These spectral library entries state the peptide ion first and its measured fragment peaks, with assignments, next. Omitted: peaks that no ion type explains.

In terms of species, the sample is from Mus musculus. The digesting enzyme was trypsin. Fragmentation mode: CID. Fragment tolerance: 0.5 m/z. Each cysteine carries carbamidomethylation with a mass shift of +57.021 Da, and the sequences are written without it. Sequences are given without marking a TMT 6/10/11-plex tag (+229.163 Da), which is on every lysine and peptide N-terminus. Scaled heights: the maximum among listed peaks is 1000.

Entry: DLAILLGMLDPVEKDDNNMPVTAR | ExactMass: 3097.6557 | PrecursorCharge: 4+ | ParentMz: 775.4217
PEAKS
[434.84, 135] [b6^2]
[463.49, 459] [b7^2]
[528.93, 335] [b8^2]
[543.40, 162] [y5]
[585.56, 228] [b9^2]
[605.98, 318] [y14^3]
[642.59, 185] [b4]
[674.37, 59] [y6]
[755.58, 303] [b5]
[756.51, 86] [b5 iso1]
[788.38, 47] [y7]
[868.73, 146] [b6]
[869.80, 59] [b6 iso1]
[899.25, 96] [y14-H2O^2]
[908.22, 1000] [y14^2]
[925.65, 201] [b7]
[926.67, 104] [b7 iso1]
[956.54, 140] [y15-H2O^2]
[965.72, 980] [y15^2]
[984.28, 58] [b14^2]
[1022.28, 440] [y16^2]
[1087.86, 134] [y17^2]
[1116.41, 416] [y18^2]
[1172.98, 53] [y19^2]
[1284.86, 99] [b10]
Confidence: 0.99

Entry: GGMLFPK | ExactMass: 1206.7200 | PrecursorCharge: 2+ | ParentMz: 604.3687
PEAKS
[376.31, 609] [y1]
[377.36, 165] [y1 iso1]
[473.44, 1000] [y2]
[474.32, 114] [y2 iso1]
[475.36, 316] [b3]
[560.43, 235] [a4]
[570.39, 246] [b4-H2O]
[588.42, 428] [b4]
[589.28, 212] [b4 iso1]
[595.51, 538] [p-H2O^2]
[620.51, 222] [y3]
[733.53, 180] [y4]
[735.52, 735] [b5]
[736.61, 160] [b5 iso1]
Confidence: 0.95